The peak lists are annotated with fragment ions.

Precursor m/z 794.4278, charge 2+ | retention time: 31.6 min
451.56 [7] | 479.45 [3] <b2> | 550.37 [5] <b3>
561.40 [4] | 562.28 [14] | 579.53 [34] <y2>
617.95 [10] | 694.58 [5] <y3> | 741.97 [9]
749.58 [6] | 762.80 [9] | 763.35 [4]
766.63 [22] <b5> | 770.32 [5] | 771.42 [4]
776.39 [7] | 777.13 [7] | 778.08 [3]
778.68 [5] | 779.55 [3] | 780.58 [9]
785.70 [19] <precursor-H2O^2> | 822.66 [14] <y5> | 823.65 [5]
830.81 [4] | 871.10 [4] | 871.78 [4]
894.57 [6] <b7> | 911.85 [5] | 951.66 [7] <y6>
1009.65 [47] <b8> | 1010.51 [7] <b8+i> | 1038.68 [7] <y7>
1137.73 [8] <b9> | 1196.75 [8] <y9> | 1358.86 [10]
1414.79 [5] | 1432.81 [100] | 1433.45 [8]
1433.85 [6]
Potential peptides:
1. [TMTpro]-SSASEGADQK[TMTpro] (0.99)
PTMs: a TMTpro tag on the N-terminus and a TMTpro tag on K10
Observed mass: 1586.841 Da
Cleavage: one end was not made by the enzyme

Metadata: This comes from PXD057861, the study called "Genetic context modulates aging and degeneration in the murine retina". Material from Mus musculus was analysed. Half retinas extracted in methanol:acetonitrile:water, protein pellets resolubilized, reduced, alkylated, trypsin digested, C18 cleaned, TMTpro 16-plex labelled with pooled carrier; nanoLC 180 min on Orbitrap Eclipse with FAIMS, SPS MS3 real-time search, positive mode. enzyme=trypsin. The instrument was Orbitrap Eclipse, and the fragmentation method was CID. Expect fragment mass errors of up to 0.5 m/z.